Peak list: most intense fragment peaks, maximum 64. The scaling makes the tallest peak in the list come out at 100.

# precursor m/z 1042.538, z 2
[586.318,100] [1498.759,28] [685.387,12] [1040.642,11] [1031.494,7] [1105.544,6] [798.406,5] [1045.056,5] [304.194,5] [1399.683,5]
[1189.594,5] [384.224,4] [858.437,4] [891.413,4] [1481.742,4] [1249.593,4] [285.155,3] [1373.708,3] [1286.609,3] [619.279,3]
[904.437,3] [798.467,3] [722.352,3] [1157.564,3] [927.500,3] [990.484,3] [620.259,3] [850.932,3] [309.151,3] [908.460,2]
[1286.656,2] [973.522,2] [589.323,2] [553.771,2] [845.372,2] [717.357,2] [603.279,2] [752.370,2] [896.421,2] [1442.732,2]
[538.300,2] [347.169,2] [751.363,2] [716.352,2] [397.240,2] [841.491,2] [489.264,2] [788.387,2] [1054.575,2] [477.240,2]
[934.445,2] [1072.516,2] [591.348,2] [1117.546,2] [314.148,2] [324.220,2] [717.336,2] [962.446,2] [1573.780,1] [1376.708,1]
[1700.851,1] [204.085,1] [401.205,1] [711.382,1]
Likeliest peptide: ANVVQAQSDMLEIVPPGTSK (good)
Theoretical neutral mass: 2083.0620 Da; Neutral mass: 2083.061 Da
Peak identities: 285.155 b3; 384.224 b4; 489.264 y5; 586.318 y6; 685.387 y7; 711.382 b7; 798.406 b8; 798.467 y8; 850.932 y16++; 896.421 b9-NH3; 927.500 y9; 1157.564 b11; 1286.609 b12; 1286.656 y12; 1373.708 y13; 1399.683 b13; 1481.742 b14-NH3; 1498.759 b14; 1700.851 y16

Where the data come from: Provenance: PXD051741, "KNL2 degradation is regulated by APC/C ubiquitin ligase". Taxon: Arabidopsis thaliana. The sample: extract: IgG bead affinity purification, in-gel tryptic digest. Proteins were proteolysed with trypsin. The experiment used maXis as its mass spectrometer.